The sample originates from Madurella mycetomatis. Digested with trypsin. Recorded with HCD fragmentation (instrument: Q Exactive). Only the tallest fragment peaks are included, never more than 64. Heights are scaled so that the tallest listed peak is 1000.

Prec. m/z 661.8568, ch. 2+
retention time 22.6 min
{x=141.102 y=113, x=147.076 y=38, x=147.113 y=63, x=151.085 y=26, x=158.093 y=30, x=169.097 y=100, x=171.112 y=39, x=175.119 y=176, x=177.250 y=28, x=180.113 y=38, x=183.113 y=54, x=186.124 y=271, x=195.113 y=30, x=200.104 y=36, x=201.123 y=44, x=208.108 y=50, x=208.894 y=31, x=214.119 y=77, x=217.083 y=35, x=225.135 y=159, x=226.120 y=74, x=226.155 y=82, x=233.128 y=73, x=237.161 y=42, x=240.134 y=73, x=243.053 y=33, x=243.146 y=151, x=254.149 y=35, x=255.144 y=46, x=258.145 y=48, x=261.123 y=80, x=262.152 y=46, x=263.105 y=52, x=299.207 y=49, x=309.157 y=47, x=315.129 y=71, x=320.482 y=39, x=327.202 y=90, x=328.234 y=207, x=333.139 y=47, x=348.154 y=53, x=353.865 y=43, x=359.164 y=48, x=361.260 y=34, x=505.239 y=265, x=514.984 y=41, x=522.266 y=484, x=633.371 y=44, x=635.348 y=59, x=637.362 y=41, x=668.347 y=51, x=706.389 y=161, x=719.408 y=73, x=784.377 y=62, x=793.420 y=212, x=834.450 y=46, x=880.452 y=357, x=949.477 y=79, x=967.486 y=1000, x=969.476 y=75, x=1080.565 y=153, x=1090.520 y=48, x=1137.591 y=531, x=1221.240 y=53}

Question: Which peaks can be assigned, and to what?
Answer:
m/z 967.486: y9
m/z 1137.591: y11
m/z 522.266: y4
m/z 880.452: y8
m/z 186.124: b2
m/z 505.239: y4-NH3
m/z 793.420: y7
m/z 175.119: y1
m/z 706.389: y6
m/z 225.135: b3-H2O
m/z 1080.565: y10
m/z 243.146: b3
m/z 169.097: b2-NH3
m/z 261.123: internal PY
m/z 949.477: y9-H2O
m/z 226.120: b3-NH3
m/z 233.128: internal PY-CO
m/z 240.134: internal GIS-H2O
m/z 635.348: y5
m/z 183.113: internal IS-H2O
m/z 348.154: internal PYS
m/z 299.207: internal KGI
m/z 258.145: internal GIS
m/z 333.139: internal SSSA
m/z 262.152: y2
m/z 201.123: internal IS
m/z 171.112: internal GI
m/z 158.093: y1-NH3

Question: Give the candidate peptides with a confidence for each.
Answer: GKGISSSAIPYSR (very strong)

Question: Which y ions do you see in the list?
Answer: y1, y2, y4, y5, y6, y7, y8, y9, y10 and y11.

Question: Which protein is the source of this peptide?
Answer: Small ribosomal subunit protein uS15 N-terminal domain-containing protein (MMYC01_206488, A0A175W3M8), residues 8 to 20.